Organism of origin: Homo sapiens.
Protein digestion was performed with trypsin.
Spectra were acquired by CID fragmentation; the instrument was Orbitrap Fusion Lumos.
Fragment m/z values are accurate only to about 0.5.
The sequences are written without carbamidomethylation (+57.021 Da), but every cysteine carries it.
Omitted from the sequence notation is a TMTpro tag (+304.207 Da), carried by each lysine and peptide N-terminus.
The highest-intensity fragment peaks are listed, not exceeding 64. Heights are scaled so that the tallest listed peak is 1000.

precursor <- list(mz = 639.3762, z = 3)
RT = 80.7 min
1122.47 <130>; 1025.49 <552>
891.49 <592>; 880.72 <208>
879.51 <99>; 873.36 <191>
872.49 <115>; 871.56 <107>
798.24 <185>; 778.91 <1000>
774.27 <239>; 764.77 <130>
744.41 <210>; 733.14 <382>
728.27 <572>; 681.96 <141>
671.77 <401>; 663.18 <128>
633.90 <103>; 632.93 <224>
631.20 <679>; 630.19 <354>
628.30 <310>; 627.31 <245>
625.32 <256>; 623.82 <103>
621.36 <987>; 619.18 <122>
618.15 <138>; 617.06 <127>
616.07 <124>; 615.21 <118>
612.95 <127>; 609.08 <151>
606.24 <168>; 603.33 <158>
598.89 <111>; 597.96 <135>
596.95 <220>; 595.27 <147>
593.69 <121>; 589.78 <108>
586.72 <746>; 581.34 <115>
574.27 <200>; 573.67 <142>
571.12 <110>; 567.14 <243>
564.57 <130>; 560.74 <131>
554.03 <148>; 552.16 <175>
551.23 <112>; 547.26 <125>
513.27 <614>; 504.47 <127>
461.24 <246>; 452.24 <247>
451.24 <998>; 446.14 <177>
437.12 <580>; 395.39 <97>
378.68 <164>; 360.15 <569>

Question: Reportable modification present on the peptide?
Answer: No modifications to list.

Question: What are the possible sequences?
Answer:
1) VDVSSVPLAIGLTGQR: 99%

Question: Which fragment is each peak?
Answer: 360.15 [y3]; 461.24 [y4]; 513.27 [y10(2+)]; 551.23 [b8(2+)]; 574.27 [y5]; 586.72 [b9(2+)]; 606.24 [y12(2+)]; 631.20 [y6]; 671.77 [b11(2+)]; 728.27 [b12(2+)]; 744.41 [y7]; 778.91 [b13(2+)]; 871.56 [b15(2+)]; 891.49 [b6]; 1025.49 [y10]

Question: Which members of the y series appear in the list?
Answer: y3, y4, y5, y6, y7, y10 and y12.

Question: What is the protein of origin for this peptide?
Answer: RNA-binding protein 39 (RBM39, Q14498), residues 202 to 217.

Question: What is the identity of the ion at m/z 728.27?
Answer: m/z 728.27 represents b12(2+), namely the first 12 residues (VDVSSVPLAIGL), charge 2+.